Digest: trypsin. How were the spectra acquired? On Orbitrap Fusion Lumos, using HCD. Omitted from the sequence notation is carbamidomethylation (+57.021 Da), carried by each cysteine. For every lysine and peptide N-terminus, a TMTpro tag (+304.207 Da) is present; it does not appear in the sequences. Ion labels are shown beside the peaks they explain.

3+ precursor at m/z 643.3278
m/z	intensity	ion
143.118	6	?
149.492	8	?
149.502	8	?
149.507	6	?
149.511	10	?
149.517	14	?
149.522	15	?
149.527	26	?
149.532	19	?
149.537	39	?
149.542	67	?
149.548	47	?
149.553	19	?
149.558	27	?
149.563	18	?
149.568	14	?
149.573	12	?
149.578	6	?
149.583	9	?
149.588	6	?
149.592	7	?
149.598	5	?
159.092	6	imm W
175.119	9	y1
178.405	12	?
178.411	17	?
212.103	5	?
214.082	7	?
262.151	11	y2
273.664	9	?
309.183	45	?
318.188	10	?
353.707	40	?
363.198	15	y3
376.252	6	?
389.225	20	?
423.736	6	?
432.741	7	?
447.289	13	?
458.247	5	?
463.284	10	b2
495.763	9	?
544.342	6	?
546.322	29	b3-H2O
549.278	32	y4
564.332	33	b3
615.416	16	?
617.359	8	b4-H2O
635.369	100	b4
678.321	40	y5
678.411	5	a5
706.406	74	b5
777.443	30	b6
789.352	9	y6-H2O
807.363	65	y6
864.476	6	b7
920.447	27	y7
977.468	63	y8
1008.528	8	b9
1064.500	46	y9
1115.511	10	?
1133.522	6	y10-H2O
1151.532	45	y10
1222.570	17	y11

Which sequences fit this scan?
1. SATAAASSGLEEWTSR: confident, 99%